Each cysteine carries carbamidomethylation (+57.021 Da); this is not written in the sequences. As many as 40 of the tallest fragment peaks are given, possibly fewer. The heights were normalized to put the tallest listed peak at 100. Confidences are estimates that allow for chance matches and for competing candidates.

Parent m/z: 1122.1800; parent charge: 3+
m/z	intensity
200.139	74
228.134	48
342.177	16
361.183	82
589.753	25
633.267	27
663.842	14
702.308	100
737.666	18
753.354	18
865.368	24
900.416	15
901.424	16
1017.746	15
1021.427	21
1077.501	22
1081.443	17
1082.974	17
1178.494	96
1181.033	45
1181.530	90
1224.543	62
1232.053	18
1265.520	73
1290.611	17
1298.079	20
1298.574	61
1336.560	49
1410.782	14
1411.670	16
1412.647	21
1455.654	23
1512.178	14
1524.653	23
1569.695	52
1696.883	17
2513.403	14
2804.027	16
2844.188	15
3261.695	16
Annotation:
- 200.139: a2
- 228.134: b2
- 342.177: b3
- 361.183: y3
- 589.753: y10^2+
- 633.267: y11^2+
- 702.308: y6
- 753.354: b7-NH3
- 865.368: y7
- 900.416: b8-NH3
- 901.424: b16^2+
- 1081.443: y9
- 1082.974: y19^2+
- 1178.494: y10
- 1181.033: y21^2+
- 1181.530: y21^2+ 13C
- 1224.543: y22^2+
- 1265.520: y11
- 1298.079: y23^2+
- 1336.560: y12
- 1512.178: y27^2+
Candidate sequences:
* NLNNSNLFSPVNRDSENLASPSEYPEN(+0.98)GER, probability 0.99
Elemental formula: C140H214N42O55
Calculated monoisotopic mass: 3363.5240 Da
Precursor error: -1.7 ppm
Share of listed intensity explained: 69%
Bonds covered: 14 of 29
Source protein: Nuclear pore complex protein Nup98-Nup96 (NUP98, P52948)
Species: Homo sapiens

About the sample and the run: The sample derives from Homo sapiens. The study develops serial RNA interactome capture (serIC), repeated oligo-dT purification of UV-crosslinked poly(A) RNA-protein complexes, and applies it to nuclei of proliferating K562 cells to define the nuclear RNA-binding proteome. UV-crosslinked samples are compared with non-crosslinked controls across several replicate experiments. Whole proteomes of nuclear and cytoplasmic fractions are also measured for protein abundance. Sample details: strain: K562; material: cytoplasmic fraction; extract: total protein; method: nanoLC-MS/MS Q Exactive Plus, data-dependent. Proteolysis was carried out with trypsin. Fragmentation: HCD.